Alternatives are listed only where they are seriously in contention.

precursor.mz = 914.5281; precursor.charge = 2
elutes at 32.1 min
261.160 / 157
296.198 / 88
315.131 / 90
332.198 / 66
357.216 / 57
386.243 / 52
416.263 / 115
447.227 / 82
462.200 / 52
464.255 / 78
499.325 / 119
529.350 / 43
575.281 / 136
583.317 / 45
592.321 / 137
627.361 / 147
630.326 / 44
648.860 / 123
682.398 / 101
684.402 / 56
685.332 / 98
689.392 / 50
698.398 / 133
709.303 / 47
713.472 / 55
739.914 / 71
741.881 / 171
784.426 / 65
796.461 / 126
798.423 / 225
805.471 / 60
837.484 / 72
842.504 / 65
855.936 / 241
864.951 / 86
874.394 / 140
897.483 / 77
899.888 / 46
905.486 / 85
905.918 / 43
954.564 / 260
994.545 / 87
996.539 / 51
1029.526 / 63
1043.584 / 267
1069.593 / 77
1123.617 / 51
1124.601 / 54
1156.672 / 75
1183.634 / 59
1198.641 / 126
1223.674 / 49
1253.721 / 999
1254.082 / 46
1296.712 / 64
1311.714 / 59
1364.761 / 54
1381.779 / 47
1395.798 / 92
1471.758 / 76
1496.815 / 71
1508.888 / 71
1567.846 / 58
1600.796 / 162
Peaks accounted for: 386.243 b4; 499.325 b5; 1183.634 b13; 592.321 b13^2; 1296.712 b14; 648.860 b14^2; 1395.798 b15; 698.398 b15^2; 1508.888 b16; 805.471 b17^2; 1311.714 y14-H2O; 583.317 b13-H2O^2; 689.392 b15-H2O^2; 796.461 b17-H2O^2
Leading candidate: LSGKLPAGATATDLVLTVT
Reliability: 75%

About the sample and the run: Sample: Myxococcus xanthus DK 1622. Sample details: strain: DK1622 background; material: cells. Digest: trypsin. Run on Orbitrap Exploris 480, fragmented with HCD.